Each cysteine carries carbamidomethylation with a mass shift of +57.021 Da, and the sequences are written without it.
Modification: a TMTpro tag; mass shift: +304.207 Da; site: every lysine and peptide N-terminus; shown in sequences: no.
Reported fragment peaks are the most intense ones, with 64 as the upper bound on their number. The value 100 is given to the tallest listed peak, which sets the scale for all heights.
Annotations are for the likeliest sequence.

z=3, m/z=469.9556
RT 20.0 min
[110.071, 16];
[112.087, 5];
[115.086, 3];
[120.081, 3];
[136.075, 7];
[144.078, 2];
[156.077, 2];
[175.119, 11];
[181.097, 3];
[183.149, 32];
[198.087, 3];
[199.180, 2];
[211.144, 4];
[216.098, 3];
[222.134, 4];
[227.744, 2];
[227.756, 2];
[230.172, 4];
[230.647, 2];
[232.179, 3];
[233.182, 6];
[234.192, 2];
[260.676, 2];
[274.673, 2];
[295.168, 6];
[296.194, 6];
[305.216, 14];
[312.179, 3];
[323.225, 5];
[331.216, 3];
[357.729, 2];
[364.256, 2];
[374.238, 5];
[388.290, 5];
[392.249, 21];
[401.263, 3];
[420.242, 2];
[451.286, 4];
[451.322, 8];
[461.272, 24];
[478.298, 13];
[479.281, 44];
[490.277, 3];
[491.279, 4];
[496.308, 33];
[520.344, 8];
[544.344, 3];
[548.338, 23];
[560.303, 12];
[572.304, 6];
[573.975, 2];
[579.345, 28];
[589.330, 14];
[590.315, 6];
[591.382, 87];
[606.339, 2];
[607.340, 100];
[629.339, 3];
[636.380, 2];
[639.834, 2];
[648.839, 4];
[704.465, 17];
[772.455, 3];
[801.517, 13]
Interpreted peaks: 451.322 y1 | 520.344 y2 | 260.676 y2^2+ | 591.382 y3 | 296.194 y3^2+ | 704.465 y4 | 801.517 y5 | 401.263 y5^2+ | 392.249 b1 | 479.281 b2 | 607.340 b3 | 461.272 b2-H2O | 589.330 b3-H2O | 590.315 b3-NH3 | 364.256 a1 | 451.286 a2 | 579.345 a3 | 183.149 internal PL-CO | 198.087 internal SQ-H2O | 211.144 internal PL | 216.098 internal SQ | 305.216 intact tag
Peptide: SSQPLAS[Dehydrated]K
Estimated confidence: probable, 90%
Runners-up: nothing close
Modified residues: dehydration on S7
Formula: C50[13C]14H108N12[15N]4O18
Precursor error: +5.0 ppm
Bonds covered: 7 of 7
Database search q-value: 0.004
Source protein: High mobility group protein HMG-I/HMG-Y (HMGA1, P17096)
Organism: Homo sapiens

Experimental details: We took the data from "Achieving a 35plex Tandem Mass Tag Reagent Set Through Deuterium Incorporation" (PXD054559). The sample is from Homo sapiens. The sample: material: cells. Digestion of the proteins employed trypsin. Fragmentation: HCD.